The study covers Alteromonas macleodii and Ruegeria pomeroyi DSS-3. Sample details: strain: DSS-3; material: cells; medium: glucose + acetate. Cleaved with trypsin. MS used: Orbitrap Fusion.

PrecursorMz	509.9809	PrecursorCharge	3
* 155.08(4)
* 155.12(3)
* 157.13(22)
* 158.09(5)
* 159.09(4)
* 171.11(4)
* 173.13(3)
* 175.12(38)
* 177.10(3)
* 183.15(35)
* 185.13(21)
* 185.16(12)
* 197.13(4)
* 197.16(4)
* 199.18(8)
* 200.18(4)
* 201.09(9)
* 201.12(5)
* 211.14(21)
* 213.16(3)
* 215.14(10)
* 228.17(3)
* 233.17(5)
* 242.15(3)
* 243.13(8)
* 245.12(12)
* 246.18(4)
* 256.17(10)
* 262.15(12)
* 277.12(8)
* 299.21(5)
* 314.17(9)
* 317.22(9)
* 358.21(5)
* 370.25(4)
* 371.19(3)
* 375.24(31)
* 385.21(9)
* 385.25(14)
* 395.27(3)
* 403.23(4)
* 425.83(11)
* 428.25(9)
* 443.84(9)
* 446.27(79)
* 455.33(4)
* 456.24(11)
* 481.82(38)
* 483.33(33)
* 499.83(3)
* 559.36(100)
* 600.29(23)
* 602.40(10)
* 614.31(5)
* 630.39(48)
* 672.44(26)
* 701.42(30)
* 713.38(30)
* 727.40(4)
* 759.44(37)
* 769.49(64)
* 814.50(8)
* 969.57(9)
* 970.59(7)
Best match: KVAALFEPLLALSR - almost certain, 99%
Precursor error: +1.6 ppm
Explained intensity: 67%
Cleavages seen: 12 of 13
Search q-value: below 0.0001
Taxon: Ruegeria pomeroyi
Measured neutral mass: 1526.921 Da
Residues whose order the peaks leave open: K1-V2
Matched peaks: 157.13 -> int. AL-CO; 158.09 -> y_1-NH3; 171.11 -> int. VA; 173.13 -> int. LS-CO; 175.12 -> y_1; 185.13 -> int. AL; 200.18 -> a_2; 201.12 -> int. LS; 211.14 -> b_2-NH3; 228.17 -> b_2; 233.17 -> b_5-H2O++; 242.15 -> int. VAA; 245.12 -> y_2-NH3; 256.17 -> int. AAL; 262.15 -> y_2; 277.12 -> int. FE; 299.21 -> b_3; 358.21 -> y_3-NH3; 370.25 -> b_4; 375.24 -> y_3; 385.25 -> y_7++; 395.27 -> int. PLLA; 403.23 -> int. AALF; 446.27 -> y_4; 455.33 -> a_5; 483.33 -> b_5; 559.36 -> y_5; 602.40 -> a_6; 630.39 -> b_6; 672.44 -> y_6; 759.44 -> b_7; 769.49 -> y_7; 969.57 -> b_9
Another precursor seems to contribute: VKGDAEILAAIEAVK [z=3] - 246.18 -> y_2; 317.22 -> y_3; 600.29 -> b_6; 701.42 -> y_7; 713.38 -> b_7; 814.50 -> y_8